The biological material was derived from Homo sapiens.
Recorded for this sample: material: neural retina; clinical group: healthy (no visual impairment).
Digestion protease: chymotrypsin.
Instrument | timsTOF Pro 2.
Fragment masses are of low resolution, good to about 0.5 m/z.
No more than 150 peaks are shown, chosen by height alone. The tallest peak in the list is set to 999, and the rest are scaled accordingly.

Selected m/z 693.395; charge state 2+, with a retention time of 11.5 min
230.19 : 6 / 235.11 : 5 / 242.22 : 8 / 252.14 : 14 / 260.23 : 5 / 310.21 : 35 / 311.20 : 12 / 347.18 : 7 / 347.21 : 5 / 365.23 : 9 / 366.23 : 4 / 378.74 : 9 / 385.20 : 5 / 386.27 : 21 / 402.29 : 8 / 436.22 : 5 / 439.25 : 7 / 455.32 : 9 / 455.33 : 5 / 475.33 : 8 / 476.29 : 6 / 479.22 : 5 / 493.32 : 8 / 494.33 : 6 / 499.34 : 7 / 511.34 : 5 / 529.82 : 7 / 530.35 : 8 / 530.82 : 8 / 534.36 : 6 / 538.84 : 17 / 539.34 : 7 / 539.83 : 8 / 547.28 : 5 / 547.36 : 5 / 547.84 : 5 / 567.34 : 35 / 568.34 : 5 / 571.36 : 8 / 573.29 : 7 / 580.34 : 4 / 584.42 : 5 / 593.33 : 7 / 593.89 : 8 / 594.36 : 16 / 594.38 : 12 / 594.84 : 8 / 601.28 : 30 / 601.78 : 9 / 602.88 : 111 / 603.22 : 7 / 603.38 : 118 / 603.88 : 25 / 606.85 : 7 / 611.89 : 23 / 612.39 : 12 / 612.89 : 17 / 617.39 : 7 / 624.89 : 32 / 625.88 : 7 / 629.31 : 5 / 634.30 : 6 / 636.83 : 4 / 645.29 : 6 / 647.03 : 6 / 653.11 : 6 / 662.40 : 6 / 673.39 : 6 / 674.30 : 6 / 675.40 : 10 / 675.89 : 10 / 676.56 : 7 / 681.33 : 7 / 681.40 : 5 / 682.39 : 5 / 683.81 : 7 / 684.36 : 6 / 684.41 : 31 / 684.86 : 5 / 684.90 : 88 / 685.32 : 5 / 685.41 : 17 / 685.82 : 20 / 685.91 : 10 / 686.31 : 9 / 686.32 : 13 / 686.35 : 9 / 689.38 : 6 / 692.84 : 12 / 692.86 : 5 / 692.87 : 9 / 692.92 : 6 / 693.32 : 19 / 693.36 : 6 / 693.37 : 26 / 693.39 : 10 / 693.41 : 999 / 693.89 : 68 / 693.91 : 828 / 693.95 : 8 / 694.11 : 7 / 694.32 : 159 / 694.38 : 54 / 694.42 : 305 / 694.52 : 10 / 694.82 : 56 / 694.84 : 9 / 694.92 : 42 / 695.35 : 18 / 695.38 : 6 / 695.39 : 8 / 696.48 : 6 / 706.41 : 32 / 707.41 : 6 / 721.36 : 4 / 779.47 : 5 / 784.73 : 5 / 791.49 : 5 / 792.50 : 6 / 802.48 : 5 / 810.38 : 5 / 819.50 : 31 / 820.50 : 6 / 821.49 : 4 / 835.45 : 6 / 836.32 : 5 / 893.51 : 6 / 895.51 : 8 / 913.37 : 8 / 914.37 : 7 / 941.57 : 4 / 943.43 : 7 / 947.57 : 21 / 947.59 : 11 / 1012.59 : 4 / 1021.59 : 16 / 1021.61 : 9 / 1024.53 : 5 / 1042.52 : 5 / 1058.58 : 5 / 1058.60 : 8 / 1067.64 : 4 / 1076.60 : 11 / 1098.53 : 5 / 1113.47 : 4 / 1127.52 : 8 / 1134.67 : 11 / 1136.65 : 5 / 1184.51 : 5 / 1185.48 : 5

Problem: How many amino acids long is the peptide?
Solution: 11 amino acid residues.

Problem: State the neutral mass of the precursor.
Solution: Take the m/z, subtract 1.00728, multiply what remains by 2, and you get 1384.775 Da.

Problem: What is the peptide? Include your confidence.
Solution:
1. HNLKNVIKEKY (prob. 0.99)

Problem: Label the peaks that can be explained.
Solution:
- y2, 310.21
- y3, 439.25
- y4, 567.34
- y6, 779.47
- y7, 893.51
- y8, 1021.59
- y9, 1134.67
- y10^2, 624.89
- b2, 252.14
- b3, 365.23
- b4, 493.32
- b6, 706.41
- b7, 819.50
- b8, 947.57
- b9, 1076.60
- b9^2, 538.84
- b10^2, 602.88
- y5-18, 662.40
- b2-17, 235.11
- b3-18, 347.18
- b4-18, 475.33
- b6-17, 689.38
- b7-17, 802.48
- b9-18, 1058.60
- precursor-18^2, 684.41
- y4+i, 568.34
- b6+i, 707.41
- b7+i, 820.50